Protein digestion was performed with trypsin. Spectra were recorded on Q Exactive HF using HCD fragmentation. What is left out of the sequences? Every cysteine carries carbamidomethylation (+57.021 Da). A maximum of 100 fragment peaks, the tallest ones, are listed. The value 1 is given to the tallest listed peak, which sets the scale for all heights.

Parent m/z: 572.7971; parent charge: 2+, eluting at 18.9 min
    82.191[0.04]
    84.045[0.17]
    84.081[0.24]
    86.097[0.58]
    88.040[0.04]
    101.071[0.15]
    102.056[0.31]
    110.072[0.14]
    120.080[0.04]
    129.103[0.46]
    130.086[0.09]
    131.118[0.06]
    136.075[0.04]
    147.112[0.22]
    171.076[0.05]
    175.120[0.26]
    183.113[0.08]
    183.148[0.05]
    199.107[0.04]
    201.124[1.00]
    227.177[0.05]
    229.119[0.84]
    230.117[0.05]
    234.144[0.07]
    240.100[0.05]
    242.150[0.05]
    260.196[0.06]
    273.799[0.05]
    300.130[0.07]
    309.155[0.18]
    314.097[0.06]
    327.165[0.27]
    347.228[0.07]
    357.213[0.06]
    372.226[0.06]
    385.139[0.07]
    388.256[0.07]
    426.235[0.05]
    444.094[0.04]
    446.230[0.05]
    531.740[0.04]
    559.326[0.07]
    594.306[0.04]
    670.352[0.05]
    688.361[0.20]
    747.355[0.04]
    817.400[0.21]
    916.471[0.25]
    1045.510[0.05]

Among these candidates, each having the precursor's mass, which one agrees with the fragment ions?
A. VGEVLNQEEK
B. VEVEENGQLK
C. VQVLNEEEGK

Final answer: B, VEVEENGQLK. The b and y ions that match come to 2 for A, 9 for B and 2 for C.

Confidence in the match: 0.99
Fragment ions:
  84.045 E-18 immonium
  84.081 K-17 immonium
  86.097 L/I immonium
  101.071 Q immonium
  102.056 E immonium
  129.103 y1-18
  130.086 y1-17
  147.112 y1
  201.124 a2
  229.119 b2
  242.150 internal QL
  260.196 y2
  300.130 internal NGQ
  388.256 y3
  559.326 y5
  670.352 y6-18
  688.361 y6
  817.400 y7
  916.471 y8
  1045.510 y9